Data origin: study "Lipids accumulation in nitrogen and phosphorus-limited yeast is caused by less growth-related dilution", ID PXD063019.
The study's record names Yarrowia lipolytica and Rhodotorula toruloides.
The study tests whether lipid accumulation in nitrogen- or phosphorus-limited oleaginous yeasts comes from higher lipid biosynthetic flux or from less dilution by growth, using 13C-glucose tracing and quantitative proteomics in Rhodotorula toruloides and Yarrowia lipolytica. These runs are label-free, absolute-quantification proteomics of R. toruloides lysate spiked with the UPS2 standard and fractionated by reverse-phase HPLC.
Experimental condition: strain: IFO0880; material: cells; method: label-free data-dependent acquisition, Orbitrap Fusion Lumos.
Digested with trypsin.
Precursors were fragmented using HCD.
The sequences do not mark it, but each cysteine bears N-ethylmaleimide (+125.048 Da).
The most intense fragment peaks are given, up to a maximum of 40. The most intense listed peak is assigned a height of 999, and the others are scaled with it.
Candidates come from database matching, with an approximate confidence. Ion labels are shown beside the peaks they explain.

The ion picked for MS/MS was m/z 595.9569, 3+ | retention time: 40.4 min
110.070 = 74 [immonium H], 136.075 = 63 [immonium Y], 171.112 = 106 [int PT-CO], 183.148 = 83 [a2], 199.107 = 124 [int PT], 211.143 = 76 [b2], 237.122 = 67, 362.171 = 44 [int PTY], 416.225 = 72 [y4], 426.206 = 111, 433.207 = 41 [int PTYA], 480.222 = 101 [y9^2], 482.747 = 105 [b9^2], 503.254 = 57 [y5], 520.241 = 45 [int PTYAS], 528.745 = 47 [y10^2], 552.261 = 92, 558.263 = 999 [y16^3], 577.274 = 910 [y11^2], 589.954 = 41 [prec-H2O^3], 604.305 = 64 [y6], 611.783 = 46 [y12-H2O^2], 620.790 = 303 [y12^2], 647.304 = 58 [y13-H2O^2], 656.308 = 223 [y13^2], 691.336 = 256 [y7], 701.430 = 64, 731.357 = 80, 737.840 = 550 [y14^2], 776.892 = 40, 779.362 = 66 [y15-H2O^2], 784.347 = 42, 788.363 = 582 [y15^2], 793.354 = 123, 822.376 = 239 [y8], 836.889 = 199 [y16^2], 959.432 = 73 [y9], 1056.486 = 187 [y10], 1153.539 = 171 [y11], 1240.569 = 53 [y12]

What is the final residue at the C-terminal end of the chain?
Arginine [R].

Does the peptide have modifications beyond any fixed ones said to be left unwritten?
Modifications to report: none.

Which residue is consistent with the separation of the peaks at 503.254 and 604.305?
The separation is 101.051, consistent with threonine (T) at residue mass 101.048.

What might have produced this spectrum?
IPTYASPPHMSTSPSGR 0.99